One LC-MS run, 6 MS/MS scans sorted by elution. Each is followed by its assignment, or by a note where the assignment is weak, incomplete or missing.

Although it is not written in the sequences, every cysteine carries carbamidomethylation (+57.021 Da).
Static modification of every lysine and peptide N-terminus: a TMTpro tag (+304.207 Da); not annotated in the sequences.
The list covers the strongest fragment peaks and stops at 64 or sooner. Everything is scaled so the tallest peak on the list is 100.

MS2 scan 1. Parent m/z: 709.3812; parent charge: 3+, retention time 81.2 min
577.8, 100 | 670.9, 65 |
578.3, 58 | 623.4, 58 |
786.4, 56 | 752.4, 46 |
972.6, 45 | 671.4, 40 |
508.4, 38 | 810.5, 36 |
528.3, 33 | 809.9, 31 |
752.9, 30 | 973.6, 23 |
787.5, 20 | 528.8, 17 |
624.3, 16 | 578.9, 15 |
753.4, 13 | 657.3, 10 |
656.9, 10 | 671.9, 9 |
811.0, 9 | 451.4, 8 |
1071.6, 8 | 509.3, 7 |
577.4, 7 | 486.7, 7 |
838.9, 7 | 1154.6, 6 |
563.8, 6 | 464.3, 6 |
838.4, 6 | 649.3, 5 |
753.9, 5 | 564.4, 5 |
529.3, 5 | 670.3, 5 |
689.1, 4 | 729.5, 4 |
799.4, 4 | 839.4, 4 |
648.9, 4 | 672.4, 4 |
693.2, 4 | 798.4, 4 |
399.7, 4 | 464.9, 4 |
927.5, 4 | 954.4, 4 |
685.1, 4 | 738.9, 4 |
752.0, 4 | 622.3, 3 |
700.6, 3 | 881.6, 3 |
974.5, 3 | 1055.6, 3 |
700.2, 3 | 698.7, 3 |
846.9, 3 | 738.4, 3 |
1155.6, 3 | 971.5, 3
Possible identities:
#1 HWAVEQVWYN[Deamidated]GK, 99%
Explained peaks:
577.8, 100 (b7++) | 670.9, 65 (b8++) |
578.3, 58 (?) | 623.4, 58 (y3) |
786.4, 56 (y4) | 752.4, 46 (b9++) |
972.6, 45 (y5) | 671.4, 40 (?) |
508.4, 38 (y2) | 810.5, 36 (?) |
528.3, 33 (b6++) | 809.9, 31 (b10++) |
752.9, 30 (?) | 973.6, 23 (y5 M+1) |
787.5, 20 (y4 M+1) | 528.8, 17 (?) |
624.3, 16 (y3 M+1) | 578.9, 15 (?) |
753.4, 13 (?) | 657.3, 10 (?) |
656.9, 10 (?) | 671.9, 9 (?) |
811.0, 9 (?) | 451.4, 8 (y1) |
1071.6, 8 (y6) | 509.3, 7 (y2 M+1) |
577.4, 7 (?) | 486.7, 7 (?) |
838.9, 7 (?) | 1154.6, 6 (b7) |
563.8, 6 (?) | 464.3, 6 (b5++) |
838.4, 6 (b11++) | 649.3, 5 (?) |
753.9, 5 (?) | 564.4, 5 (?) |
529.3, 5 (?) | 670.3, 5 (?) |
689.1, 4 (?) | 729.5, 4 (?) |
799.4, 4 (?) | 839.4, 4 (?) |
648.9, 4 (?) | 672.4, 4 (?) |
693.2, 4 (?) | 798.4, 4 (b4) |
399.7, 4 (?) | 464.9, 4 (?) |
927.5, 4 (b5) | 954.4, 4 (?) |
685.1, 4 (?) | 738.9, 4 (?) |
752.0, 4 (?) | 622.3, 3 (?) |
700.6, 3 (?) | 881.6, 3 (?) |
974.5, 3 (?) | 1055.6, 3 (b6) |
700.2, 3 (?) | 698.7, 3 (?) |
846.9, 3 (?) | 738.4, 3 (?) |
1155.6, 3 (b7 M+1) | 971.5, 3 (?)

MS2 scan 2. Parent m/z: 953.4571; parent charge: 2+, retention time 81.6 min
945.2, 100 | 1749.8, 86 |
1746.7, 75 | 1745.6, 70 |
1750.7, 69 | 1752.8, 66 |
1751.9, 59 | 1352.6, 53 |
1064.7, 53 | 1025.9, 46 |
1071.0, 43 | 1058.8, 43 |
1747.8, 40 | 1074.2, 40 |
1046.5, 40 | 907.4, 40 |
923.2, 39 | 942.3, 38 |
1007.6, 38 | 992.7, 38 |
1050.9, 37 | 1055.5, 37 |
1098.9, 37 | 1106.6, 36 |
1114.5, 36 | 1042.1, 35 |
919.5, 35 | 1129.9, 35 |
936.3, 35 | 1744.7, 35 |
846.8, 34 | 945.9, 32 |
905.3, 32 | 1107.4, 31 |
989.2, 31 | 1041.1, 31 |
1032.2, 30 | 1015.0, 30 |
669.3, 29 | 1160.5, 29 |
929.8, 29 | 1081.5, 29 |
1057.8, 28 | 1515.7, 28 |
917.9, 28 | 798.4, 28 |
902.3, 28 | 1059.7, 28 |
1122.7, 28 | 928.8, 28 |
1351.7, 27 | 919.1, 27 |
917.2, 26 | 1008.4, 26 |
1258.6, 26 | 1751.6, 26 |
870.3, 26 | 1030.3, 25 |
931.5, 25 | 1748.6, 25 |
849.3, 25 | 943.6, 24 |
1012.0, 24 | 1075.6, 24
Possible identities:
#1 SYNMGSNSLYYFR, 40%
Explained peaks:
945.2, 100 (?) | 1749.8, 86 (?) |
1746.7, 75 (?) | 1745.6, 70 (?) |
1750.7, 69 (?) | 1752.8, 66 (?) |
1751.9, 59 (?) | 1352.6, 53 (?) |
1064.7, 53 (?) | 1025.9, 46 (?) |
1071.0, 43 (?) | 1058.8, 43 (?) |
1747.8, 40 (?) | 1074.2, 40 (?) |
1046.5, 40 (?) | 907.4, 40 (?) |
923.2, 39 (?) | 942.3, 38 (?) |
1007.6, 38 (?) | 992.7, 38 (?) |
1050.9, 37 (?) | 1055.5, 37 (?) |
1098.9, 37 (?) | 1106.6, 36 (y9) |
1114.5, 36 (?) | 1042.1, 35 (?) |
919.5, 35 (?) | 1129.9, 35 (?) |
936.3, 35 (?) | 1744.7, 35 (?) |
846.8, 34 (?) | 945.9, 32 (?) |
905.3, 32 (?) | 1107.4, 31 (y9 M+1) |
989.2, 31 (?) | 1041.1, 31 (?) |
1032.2, 30 (?) | 1015.0, 30 (?) |
669.3, 29 (b3) | 1160.5, 29 (?) |
929.8, 29 (?) | 1081.5, 29 (?) |
1057.8, 28 (?) | 1515.7, 28 (?) |
917.9, 28 (?) | 798.4, 28 (?) |
902.3, 28 (?) | 1059.7, 28 (?) |
1122.7, 28 (?) | 928.8, 28 (?) |
1351.7, 27 (y11) | 919.1, 27 (?) |
917.2, 26 (?) | 1008.4, 26 (?) |
1258.6, 26 (b9) | 1751.6, 26 (?) |
870.3, 26 (?) | 1030.3, 25 (?) |
931.5, 25 (?) | 1748.6, 25 (?) |
849.3, 25 (?) | 943.6, 24 (?) |
1012.0, 24 (?) | 1075.6, 24 (?)

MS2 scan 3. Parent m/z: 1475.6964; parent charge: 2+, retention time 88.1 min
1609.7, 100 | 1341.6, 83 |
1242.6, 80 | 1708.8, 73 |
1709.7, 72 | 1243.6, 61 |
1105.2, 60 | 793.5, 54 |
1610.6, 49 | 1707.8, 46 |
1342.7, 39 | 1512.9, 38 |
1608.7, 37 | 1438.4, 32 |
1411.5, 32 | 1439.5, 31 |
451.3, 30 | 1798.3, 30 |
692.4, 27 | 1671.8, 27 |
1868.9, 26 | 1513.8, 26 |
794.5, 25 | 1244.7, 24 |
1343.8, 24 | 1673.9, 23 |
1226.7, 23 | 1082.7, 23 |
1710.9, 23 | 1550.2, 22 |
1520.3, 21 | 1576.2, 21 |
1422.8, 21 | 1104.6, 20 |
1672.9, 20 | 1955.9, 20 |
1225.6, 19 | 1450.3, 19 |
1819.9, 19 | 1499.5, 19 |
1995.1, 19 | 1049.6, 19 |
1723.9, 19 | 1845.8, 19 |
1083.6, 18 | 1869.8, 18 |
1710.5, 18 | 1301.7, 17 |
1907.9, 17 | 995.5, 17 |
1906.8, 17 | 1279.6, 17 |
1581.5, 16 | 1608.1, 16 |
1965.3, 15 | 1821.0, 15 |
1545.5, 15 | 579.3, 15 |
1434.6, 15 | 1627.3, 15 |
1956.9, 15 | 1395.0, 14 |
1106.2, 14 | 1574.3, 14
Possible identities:
#1 GFQCCSSFCGIVCSSDTLQK picked at isotope +1, 90%
#2 GFQ[Deamidated]CCSSFCGIVCSSDTLQK, 5%
Either deamidation, or the instrument picked a heavier isotope.
Explained peaks, assuming the first:
1609.7, 100 (?) | 1341.6, 83 (y9) |
1242.6, 80 (y8) | 1708.8, 73 (?) |
1709.7, 72 (?) | 1243.6, 61 (y8 M+1) |
1105.2, 60 (?) | 793.5, 54 (y4) |
1610.6, 49 (?) | 1707.8, 46 (b12) |
1342.7, 39 (y9 M+1) | 1512.9, 38 (?) |
1608.7, 37 (b11) | 1438.4, 32 (b9) |
1411.5, 32 (?) | 1439.5, 31 (b9 M+1) |
451.3, 30 (y1) | 1798.3, 30 (?) |
692.4, 27 (y3) | 1671.8, 27 (y12) |
1868.9, 26 (?) | 1513.8, 26 (?) |
794.5, 25 (y4 M+1) | 1244.7, 24 (?) |
1343.8, 24 (?) | 1673.9, 23 (?) |
1226.7, 23 (?) | 1082.7, 23 (y7) |
1710.9, 23 (?) | 1550.2, 22 (?) |
1520.3, 21 (?) | 1576.2, 21 (?) |
1422.8, 21 (?) | 1104.6, 20 (?) |
1672.9, 20 (y12 M+1) | 1955.9, 20 (?) |
1225.6, 19 (y8-NH3) | 1450.3, 19 (?) |
1819.9, 19 (?) | 1499.5, 19 (?) |
1995.1, 19 (?) | 1049.6, 19 (?) |
1723.9, 19 (?) | 1845.8, 19 (?) |
1083.6, 18 (y7 M+1) | 1869.8, 18 (?) |
1710.5, 18 (?) | 1301.7, 17 (?) |
1907.9, 17 (?) | 995.5, 17 (y6) |
1906.8, 17 (?) | 1279.6, 17 (?) |
1581.5, 16 (?) | 1608.1, 16 (?) |
1965.3, 15 (?) | 1821.0, 15 (?) |
1545.5, 15 (?) | 579.3, 15 (y2) |
1434.6, 15 (?) | 1627.3, 15 (?) |
1956.9, 15 (?) | 1395.0, 14 (?) |
1106.2, 14 (?) | 1574.3, 14 (?)

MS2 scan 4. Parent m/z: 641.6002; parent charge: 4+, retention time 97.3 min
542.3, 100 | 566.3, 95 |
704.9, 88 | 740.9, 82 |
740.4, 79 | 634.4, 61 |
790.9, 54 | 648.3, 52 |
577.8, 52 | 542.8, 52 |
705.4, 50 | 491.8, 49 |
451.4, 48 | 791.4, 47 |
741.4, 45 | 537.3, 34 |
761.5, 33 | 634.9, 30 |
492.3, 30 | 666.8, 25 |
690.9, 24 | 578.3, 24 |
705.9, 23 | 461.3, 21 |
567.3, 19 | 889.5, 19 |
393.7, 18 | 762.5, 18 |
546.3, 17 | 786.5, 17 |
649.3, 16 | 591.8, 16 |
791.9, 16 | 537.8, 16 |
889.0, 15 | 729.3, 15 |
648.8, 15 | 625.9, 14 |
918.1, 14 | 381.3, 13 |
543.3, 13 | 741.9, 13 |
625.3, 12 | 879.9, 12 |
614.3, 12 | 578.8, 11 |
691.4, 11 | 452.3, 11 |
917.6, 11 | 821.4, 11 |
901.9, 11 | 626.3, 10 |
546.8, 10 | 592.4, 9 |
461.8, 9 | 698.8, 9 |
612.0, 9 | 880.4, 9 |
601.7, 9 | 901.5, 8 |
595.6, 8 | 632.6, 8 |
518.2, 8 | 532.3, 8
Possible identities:
#1 TEIICCTLIATPVGYDK picked at isotope +1, 99%
Explained peaks:
542.3, 100 (y7++) | 566.3, 95 (y2) |
704.9, 88 (b9++) | 740.9, 82 (?) |
740.4, 79 (b10++) | 634.4, 61 (y9++) |
790.9, 54 (b11++) | 648.3, 52 (b3 or b8++) |
577.8, 52 (y8++) | 542.8, 52 (?) |
705.4, 50 (?) | 491.8, 49 (?) |
451.4, 48 (y1) | 791.4, 47 (?) |
741.4, 45 (?) | 537.3, 34 (?) |
761.5, 33 (b4) | 634.9, 30 (?) |
492.3, 30 (?) | 666.8, 25 (?) |
690.9, 24 (y10++) | 578.3, 24 (?) |
705.9, 23 (?) | 461.3, 21 (?) |
567.3, 19 (y2 M+1) | 889.5, 19 (?) |
393.7, 18 (?) | 762.5, 18 (b4 M+1) |
546.3, 17 (?) | 786.5, 17 (y4) |
649.3, 16 (?) | 591.8, 16 (?) |
791.9, 16 (?) | 537.8, 16 (?) |
889.0, 15 (b13++) | 729.3, 15 (y3) |
648.8, 15 (?) | 625.9, 14 (?) |
918.1, 14 (?) | 381.3, 13 (?) |
543.3, 13 (?) | 741.9, 13 (?) |
625.3, 12 (?) | 879.9, 12 (?) |
614.3, 12 (?) | 578.8, 11 (?) |
691.4, 11 (?) | 452.3, 11 (y1 M+1) |
917.6, 11 (b14++) | 821.4, 11 (y12++) |
901.9, 11 (?) | 626.3, 10 (?) |
546.8, 10 (?) | 592.4, 9 (?) |
461.8, 9 (?) | 698.8, 9 (?) |
612.0, 9 (?) | 880.4, 9 (?) |
601.7, 9 (?) | 901.5, 8 (y13++) |
595.6, 8 (?) | 632.6, 8 (?) |
518.2, 8 (b2-NH3) | 532.3, 8 (?)

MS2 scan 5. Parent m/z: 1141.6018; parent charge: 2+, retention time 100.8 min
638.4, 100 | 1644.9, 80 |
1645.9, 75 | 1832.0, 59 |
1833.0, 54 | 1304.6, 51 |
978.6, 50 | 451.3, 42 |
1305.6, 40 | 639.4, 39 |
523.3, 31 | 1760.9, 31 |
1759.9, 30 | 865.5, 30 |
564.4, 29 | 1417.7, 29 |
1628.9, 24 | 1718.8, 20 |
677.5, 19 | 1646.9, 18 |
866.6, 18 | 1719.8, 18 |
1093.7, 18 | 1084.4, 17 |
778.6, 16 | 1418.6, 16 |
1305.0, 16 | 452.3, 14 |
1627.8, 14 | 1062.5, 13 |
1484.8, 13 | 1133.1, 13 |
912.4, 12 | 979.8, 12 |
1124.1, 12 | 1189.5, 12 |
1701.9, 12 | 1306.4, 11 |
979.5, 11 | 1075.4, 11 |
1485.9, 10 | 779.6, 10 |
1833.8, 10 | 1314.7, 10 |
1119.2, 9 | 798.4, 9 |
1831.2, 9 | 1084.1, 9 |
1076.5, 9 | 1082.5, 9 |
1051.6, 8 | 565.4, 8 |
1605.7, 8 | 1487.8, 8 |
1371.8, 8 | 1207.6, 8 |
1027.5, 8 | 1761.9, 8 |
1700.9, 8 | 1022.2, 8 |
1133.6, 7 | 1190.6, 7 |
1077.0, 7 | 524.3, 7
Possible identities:
#1 FAN[Deamidated]CNYNDISTLLK, 99%
Explained peaks:
638.4, 100 (b3) | 1644.9, 80 (y11) |
1645.9, 75 (y11 M+1) | 1832.0, 59 (b13) |
1833.0, 54 (b13 M+1) | 1304.6, 51 (b8) |
978.6, 50 (y6) | 451.3, 42 (y1) |
1305.6, 40 (?) | 639.4, 39 (b3 M+1) |
523.3, 31 (b2) | 1760.9, 31 (y12 M+1) |
1759.9, 30 (y12) | 865.5, 30 (y5) |
564.4, 29 (y2) | 1417.7, 29 (b9) |
1628.9, 24 (?) | 1718.8, 20 (b12) |
677.5, 19 (y3) | 1646.9, 18 (?) |
866.6, 18 (y5 M+1) | 1719.8, 18 (b12 M+1) |
1093.7, 18 (y7) | 1084.4, 17 (?) |
778.6, 16 (y4) | 1418.6, 16 (b9 M+1) |
1305.0, 16 (?) | 452.3, 14 (b1) |
1627.8, 14 (y11-NH3) | 1062.5, 13 (?) |
1484.8, 13 (y10) | 1133.1, 13 (?) |
912.4, 12 (b5) | 979.8, 12 (?) |
1124.1, 12 (?) | 1189.5, 12 (b7) |
1701.9, 12 (b12-NH3) | 1306.4, 11 (?) |
979.5, 11 (y6 M+1) | 1075.4, 11 (b6) |
1485.9, 10 (y10 M+1) | 779.6, 10 (y4 M+1) |
1833.8, 10 (?) | 1314.7, 10 (?) |
1119.2, 9 (?) | 798.4, 9 (b4) |
1831.2, 9 (?) | 1084.1, 9 (?) |
1076.5, 9 (b6 M+1) | 1082.5, 9 (?) |
1051.6, 8 (?) | 565.4, 8 (y2 M+1) |
1605.7, 8 (b11) | 1487.8, 8 (?) |
1371.8, 8 (?) | 1207.6, 8 (y8) |
1027.5, 8 (?) | 1761.9, 8 (?) |
1700.9, 8 (b12-H2O) | 1022.2, 8 (?) |
1133.6, 7 (?) | 1190.6, 7 (?) |
1077.0, 7 (?) | 524.3, 7 (b2 M+1)

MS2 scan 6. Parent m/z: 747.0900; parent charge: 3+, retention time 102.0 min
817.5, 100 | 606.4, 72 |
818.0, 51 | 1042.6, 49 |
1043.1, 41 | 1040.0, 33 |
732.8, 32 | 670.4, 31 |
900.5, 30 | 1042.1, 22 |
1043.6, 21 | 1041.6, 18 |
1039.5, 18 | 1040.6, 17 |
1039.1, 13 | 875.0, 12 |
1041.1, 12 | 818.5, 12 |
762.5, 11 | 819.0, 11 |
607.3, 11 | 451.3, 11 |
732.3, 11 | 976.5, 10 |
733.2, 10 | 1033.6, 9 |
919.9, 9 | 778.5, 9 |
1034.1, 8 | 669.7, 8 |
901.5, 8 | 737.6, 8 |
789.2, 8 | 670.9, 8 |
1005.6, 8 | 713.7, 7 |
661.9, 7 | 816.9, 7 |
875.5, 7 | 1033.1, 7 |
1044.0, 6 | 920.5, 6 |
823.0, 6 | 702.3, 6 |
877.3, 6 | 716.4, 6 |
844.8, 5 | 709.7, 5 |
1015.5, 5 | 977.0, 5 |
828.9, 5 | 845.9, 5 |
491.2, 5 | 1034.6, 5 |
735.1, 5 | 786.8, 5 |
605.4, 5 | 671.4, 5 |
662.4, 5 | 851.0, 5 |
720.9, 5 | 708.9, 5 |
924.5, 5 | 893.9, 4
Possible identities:
#1 SVN[Deamidated]GKEDAIWELLR, 95%
Explained peaks:
817.5, 100 (y11++) | 606.4, 72 (b3) |
818.0, 51 (?) | 1042.6, 49 (?) |
1043.1, 41 (?) | 1040.0, 33 (?) |
732.8, 32 (?) | 670.4, 31 (b7++) |
900.5, 30 (y7) | 1042.1, 22 (?) |
1043.6, 21 (?) | 1041.6, 18 (?) |
1039.5, 18 (?) | 1040.6, 17 (?) |
1039.1, 13 (?) | 875.0, 12 (y12++) |
1041.1, 12 (?) | 818.5, 12 (?) |
762.5, 11 (b9++) | 819.0, 11 (?) |
607.3, 11 (b3 M+1) | 451.3, 11 (y7++) |
732.3, 11 (?) | 976.5, 10 (b12++) |
733.2, 10 (?) | 1033.6, 9 (b13++) |
919.9, 9 (b11++) | 778.5, 9 (?) |
1034.1, 8 (?) | 669.7, 8 (?) |
901.5, 8 (y7 M+1) | 737.6, 8 (?) |
789.2, 8 (y10++) | 670.9, 8 (?) |
1005.6, 8 (?) | 713.7, 7 (?) |
661.9, 7 (?) | 816.9, 7 (?) |
875.5, 7 (?) | 1033.1, 7 (?) |
1044.0, 6 (?) | 920.5, 6 (?) |
823.0, 6 (?) | 702.3, 6 (?) |
877.3, 6 (?) | 716.4, 6 (y5) |
844.8, 5 (?) | 709.7, 5 (?) |
1015.5, 5 (y8) | 977.0, 5 (?) |
828.9, 5 (?) | 845.9, 5 (?) |
491.2, 5 (b2) | 1034.6, 5 (?) |
735.1, 5 (?) | 786.8, 5 (?) |
605.4, 5 (?) | 671.4, 5 (?) |
662.4, 5 (?) | 851.0, 5 (?) |
720.9, 5 (?) | 708.9, 5 (?) |
924.5, 5 (?) | 893.9, 4 (?)

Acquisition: The sample material stems from Macaca mulatta. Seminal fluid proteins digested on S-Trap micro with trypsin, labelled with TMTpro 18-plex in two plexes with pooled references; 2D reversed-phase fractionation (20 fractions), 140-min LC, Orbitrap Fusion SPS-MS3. Conditions of this sample: run type: fraction series; material: seminal fluid; mixed conditions: pre-THC, moderate THC, heavy THC and post-discontinuation samples plus pooled reference. The proteins underwent trypsin digestion. Spectra were acquired on Orbitrap Fusion. Fragments were measured at unit resolution, so match them within 0.5 m/z.